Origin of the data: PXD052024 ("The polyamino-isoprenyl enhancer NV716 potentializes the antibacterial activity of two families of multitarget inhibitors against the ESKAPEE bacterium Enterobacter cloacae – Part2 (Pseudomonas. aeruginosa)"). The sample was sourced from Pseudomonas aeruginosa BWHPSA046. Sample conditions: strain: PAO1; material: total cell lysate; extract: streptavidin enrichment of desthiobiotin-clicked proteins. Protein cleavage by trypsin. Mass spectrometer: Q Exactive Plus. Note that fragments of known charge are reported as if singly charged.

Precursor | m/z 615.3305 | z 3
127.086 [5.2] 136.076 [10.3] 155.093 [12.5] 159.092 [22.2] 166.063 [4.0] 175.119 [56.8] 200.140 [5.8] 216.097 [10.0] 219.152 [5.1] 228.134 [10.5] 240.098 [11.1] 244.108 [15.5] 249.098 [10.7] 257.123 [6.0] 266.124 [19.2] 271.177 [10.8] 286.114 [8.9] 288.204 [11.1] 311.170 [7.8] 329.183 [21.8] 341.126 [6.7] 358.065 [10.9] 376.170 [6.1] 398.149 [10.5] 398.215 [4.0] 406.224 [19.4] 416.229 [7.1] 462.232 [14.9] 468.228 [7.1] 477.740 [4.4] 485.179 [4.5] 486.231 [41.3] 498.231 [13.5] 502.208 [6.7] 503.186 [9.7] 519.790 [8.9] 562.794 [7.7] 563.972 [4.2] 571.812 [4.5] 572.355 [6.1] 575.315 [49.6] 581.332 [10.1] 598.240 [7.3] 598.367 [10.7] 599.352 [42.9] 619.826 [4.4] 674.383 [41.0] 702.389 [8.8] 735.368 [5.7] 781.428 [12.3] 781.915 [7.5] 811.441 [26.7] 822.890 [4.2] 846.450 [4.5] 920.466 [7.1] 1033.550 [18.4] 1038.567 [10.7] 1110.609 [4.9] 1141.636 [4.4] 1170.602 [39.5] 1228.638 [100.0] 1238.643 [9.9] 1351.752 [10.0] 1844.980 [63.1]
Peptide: HQQVIEAGGLHVIASER - very strong, 99%
Formula: C79H130N26O25; Calculated monoisotopic mass: 1842.9700 Da; Explained intensity: 42%; Bond coverage: 10 of 16; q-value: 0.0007; From protein: Protein translocase subunit SecA (secA, Q9LCT3); Location: 545-561; Species: Pseudomonas aeruginosa; Observed mass: 1842.970 Da
Peak labels: y(1) at 175.119, y(4) at 462.232, y(5) at 575.315, y(6) at 674.383, y(7) at 811.441, y(7)^2 at 406.224, y(10) at 1038.567, y(10)^2 at 519.790, y(12) at 1238.643, y(12)^2 at 619.826, b(2) at 266.124, b(6) at 735.368, b(9) at 920.466, b(10) at 1033.550, b(11) at 1170.602, y(6)-NH3^2 at 329.183, y(15)-NH3^2 at 781.428, b(2)-NH3 at 249.098, b(3)-H2O at 376.170, QV-CO internal at 200.140, QV internal at 228.134, QQ internal at 257.123